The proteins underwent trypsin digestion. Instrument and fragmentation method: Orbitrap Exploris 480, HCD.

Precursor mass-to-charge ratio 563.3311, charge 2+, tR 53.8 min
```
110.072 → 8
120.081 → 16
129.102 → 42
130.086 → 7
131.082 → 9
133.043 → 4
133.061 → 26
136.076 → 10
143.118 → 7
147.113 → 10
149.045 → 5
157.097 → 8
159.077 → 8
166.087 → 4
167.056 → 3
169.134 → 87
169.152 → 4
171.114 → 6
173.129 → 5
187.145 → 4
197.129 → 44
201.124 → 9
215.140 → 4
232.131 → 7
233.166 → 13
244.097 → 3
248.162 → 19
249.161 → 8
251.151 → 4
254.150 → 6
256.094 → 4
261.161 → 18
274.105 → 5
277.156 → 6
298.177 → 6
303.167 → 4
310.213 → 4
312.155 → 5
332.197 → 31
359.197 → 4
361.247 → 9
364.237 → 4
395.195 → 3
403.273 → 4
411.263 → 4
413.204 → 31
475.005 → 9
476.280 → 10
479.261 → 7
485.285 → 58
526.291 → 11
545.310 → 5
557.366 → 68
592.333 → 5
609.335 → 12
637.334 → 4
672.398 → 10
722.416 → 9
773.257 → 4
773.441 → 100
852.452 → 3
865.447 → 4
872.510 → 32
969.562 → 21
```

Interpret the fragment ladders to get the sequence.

A precursor at m/z 563.3311 with charge 2+ means a neutral mass of 1124.648 Da.

Beginning at water plus a proton (19.018), read the y ions from the C-terminus:
y1 147.113: +128.095 = K
y2 248.162: +101.049 = T
y3 361.247: +113.085 = L/I
y5 557.366: +196.119 = a gap consistent with P + V
y6 672.398: +115.032 = D
y7 773.441: +101.043 = T
y8 872.510: +99.069 = V
y9 969.562: +97.052 = P
Whole peptide (MH+) minus the last y ion: 156.09 = a gap consistent with R, or G + V

Series: b; read from: N-terminus; start: a proton (1.007):
b 157.097: +156.090 = a gap consistent with R, or G + V
b 254.150: +97.053 = P

These steps get as far as <gap 156.090>PVTD<gap 196.119>LTK, leaving the gaps open. L stands for leucine or isoleucine, which have the same mass.

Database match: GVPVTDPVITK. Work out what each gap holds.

156.090 = GV (calculated 156.090)
196.119 = PV (calculated 196.121)
Peptide mass: 1124.644 Da (calculated).

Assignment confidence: very strong, 99%
Annotated peaks:
129.102 → a2
130.086 → y1-NH3
147.113 → y1
157.097 → b2
169.134 → int VP-CO
173.129 → int VT-CO
187.145 → int IT-CO
197.129 → int VP
201.124 → int VT
215.140 → int IT
248.162 → y2
254.150 → b3
298.177 → int PVT
310.213 → int PVI
312.155 → int DPV
361.247 → y3
411.263 → int PVIT
413.204 → int PVTD
476.280 → y9-H2O++
485.285 → y9++
557.366 → y5
672.398 → y6
773.441 → y7
872.510 → y8
969.562 → y9